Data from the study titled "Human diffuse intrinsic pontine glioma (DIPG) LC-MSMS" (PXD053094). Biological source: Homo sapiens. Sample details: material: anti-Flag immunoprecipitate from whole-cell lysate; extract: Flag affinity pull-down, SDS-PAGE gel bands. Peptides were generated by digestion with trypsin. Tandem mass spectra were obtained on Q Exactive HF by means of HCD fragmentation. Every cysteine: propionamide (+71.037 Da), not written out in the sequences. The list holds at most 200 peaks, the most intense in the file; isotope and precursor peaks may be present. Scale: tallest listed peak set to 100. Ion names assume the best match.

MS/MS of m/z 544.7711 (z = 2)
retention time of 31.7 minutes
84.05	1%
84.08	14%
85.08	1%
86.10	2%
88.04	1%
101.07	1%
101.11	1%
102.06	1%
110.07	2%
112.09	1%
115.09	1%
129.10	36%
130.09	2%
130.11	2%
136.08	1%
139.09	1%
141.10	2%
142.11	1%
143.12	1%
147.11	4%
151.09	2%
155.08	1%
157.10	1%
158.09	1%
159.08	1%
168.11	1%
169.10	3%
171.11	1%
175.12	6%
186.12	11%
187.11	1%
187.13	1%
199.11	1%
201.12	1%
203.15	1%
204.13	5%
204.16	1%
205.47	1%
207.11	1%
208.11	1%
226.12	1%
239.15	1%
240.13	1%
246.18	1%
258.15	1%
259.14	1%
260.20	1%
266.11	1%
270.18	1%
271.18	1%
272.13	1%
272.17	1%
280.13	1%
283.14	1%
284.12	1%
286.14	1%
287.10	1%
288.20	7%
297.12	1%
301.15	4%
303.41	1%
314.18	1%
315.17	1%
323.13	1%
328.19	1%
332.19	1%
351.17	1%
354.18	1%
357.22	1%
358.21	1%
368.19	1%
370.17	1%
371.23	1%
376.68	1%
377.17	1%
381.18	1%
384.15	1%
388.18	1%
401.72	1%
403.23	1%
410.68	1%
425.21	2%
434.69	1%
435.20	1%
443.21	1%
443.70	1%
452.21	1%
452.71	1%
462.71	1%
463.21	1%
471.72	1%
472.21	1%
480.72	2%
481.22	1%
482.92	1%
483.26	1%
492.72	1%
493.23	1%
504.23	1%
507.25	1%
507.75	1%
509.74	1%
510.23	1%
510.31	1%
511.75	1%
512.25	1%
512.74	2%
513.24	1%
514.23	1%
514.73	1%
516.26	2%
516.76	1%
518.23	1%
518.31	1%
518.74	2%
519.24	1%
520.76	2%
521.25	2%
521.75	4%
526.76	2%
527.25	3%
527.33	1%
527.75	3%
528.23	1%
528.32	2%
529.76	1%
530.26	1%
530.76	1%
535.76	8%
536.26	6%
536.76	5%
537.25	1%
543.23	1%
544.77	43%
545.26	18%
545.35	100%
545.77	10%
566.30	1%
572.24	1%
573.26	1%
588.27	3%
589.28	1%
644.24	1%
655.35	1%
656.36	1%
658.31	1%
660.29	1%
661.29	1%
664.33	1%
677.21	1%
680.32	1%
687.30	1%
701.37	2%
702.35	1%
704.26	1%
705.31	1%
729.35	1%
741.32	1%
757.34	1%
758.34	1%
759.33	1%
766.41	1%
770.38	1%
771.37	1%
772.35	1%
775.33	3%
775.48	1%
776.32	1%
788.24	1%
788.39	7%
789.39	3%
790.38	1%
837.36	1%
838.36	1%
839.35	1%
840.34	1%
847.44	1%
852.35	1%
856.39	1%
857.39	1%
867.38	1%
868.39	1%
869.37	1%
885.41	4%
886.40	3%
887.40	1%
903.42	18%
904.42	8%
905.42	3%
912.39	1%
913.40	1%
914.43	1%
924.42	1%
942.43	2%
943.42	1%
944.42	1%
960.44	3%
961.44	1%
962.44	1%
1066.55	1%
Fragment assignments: no ion series assigned
Possible identities: unassigned